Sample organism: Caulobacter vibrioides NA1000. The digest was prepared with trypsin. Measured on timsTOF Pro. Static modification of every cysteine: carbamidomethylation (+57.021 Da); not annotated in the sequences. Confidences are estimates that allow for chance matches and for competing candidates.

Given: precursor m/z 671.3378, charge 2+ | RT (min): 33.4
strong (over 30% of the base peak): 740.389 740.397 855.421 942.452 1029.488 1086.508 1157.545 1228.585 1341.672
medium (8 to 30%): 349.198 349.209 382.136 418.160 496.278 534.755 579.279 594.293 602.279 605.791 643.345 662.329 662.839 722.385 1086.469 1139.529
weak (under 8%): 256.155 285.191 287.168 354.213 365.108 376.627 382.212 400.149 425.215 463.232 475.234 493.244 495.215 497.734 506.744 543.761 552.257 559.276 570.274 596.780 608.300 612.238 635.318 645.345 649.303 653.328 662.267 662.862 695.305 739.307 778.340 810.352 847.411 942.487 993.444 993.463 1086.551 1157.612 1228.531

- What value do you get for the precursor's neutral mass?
  1340.661 Da [(m/z − 1.00728) × 2].

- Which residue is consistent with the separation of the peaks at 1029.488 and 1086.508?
  The match is glycine (G): gap 57.020, residue mass 57.021.

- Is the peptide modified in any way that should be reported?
  None to report.

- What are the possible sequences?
  IAAGSSDPFFTTK, 99%

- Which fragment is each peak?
  349.209 y3; 382.212 b5-H2O; 493.244 int(PFFT); 496.278 y4; 506.744 y9-NH3^2; 534.755 y10-H2O^2; 543.761 y10^2; 570.274 y11-H2O^2; 579.279 y11^2; 594.293 int(PFFTT); 602.279 b7; 605.791 y12-H2O^2; 643.345 y5; 662.329 parent-H2O^2; 722.385 y6-H2O; 740.397 y6; 855.421 y7; 942.452 y8; 993.463 b10; 1029.488 y9; 1086.508 y10; 1139.529 y11-H2O; 1157.545 y11; 1228.585 y12; 1341.672 parent

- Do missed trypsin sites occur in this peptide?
  Zero missed sites.

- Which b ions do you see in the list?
  b7 and b10.

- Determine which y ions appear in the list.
  y3, y4, y5, y6, y7, y8, y9, y10, y11 and y12.